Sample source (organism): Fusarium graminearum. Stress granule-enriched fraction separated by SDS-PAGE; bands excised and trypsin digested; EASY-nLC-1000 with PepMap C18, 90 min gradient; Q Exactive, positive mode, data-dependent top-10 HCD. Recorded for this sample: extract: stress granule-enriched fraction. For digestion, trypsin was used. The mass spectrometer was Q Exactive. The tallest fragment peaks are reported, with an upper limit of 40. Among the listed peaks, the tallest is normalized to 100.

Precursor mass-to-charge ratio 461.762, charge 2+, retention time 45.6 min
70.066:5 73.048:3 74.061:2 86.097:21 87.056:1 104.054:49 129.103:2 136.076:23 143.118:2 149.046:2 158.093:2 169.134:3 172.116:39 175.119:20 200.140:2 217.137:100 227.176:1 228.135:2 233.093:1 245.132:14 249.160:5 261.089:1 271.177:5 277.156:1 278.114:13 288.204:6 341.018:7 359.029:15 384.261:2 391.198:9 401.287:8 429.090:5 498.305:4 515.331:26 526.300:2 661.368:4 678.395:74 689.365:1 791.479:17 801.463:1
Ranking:
- MLYNILR	0.99
Modifications: none; Theoretical neutral mass: 921.5106 Da; Intensity explained: 82%; Backbone bonds with an ion: 6 of 6; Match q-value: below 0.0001; Source protein: Uncharacterized protein (FUG_LOCUS89403, A0A2H3HL50); Protein positions: 204-210
Explained peaks:
70.066 5 none
73.048 3 none
74.061 2 none
86.097 21 L/I immonium
87.056 1 N immonium
104.054 49 M immonium
129.103 2 none
136.076 23 Y immonium
143.118 2 none
149.046 2 none
158.093 2 y(1)-NH3+
169.134 3 none
172.116 39 none
175.119 20 y(1)+
200.140 2 int(NI-CO)
217.137 100 a(2)+
227.176 1 int(IL)
228.135 2 int(NI)
233.093 1 none
245.132 14 b(2)+
249.160 5 int(LY-CO)
261.089 1 none
271.177 5 y(2)-NH3+
277.156 1 int(LY)
278.114 13 int(YN)
288.204 6 y(2)+
341.018 7 none
359.029 15 none
384.261 2 y(3)-NH3+
391.198 9 int(LYN)
401.287 8 y(3)+
429.090 5 none
498.305 4 y(4)-NH3+
515.331 26 y(4)+
526.300 2 none
661.368 4 y(5)-NH3+
678.395 74 y(5)+
689.365 1 none
791.479 17 y(6)+
801.463 1 none